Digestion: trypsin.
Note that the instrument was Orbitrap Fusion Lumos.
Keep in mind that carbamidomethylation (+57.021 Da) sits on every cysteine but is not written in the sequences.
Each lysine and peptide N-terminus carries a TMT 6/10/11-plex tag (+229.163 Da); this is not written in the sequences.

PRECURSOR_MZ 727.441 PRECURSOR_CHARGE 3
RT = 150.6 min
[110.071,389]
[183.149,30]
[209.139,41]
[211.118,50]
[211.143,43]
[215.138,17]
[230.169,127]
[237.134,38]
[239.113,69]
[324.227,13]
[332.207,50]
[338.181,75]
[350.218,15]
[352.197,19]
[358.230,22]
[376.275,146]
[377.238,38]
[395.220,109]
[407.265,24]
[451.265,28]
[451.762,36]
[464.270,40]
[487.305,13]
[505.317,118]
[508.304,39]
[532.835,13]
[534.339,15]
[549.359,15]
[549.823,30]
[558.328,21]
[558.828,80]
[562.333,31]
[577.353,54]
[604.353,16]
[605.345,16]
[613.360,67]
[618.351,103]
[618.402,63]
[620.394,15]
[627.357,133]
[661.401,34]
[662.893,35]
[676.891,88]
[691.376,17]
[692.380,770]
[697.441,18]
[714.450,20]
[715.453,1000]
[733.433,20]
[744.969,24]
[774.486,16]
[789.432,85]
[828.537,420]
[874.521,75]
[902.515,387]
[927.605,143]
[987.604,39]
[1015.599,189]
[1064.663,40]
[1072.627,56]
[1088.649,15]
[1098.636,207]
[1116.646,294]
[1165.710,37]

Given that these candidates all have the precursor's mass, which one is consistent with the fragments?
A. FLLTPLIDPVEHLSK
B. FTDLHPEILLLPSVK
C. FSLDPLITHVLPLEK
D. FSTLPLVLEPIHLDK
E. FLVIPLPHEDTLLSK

Candidate C. Count the b and y ions that match: 2 for A, 2 for B, 22 for C, 4 for D and 2 for E.

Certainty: 99%
Peak assignments: 110.071: immonium H; 183.149: int(PL-28); 209.139: int(HV-28); 211.118: int(TH-28); 211.143: int(PL); 215.138: int(IT); 230.169: intact tag; 237.134: int(HV); 239.113: int(TH); 324.227: int(PLI); 338.181: int(THV); 350.218: int(HVL); 352.197: int(ITH); 358.230: y4^2+; 376.275: y1; 377.238: b1; 451.265: int(ITHV); 464.270: b2; 487.305: y2-18; 505.317: y2; 532.835: y7^2+; 549.359: a3; 562.333: int(PLITH); 577.353: b3; 618.351: b9-18^2+; 618.402: y3; 627.357: b9^2+; 661.401: int(PLITHV); 676.891: b10^2+; 692.380: b4; 697.441: y4-18; 715.453: y4; 733.433: b11^2+; 744.969: y11^2+; 789.432: b5; 828.537: y5; 874.521: a6; 902.515: b6; 927.605: y6; 987.604: a7; 1015.599: b7; 1064.663: y7; 1088.649: a8; 1098.636: b8-18; 1116.646: b8; 1165.710: y8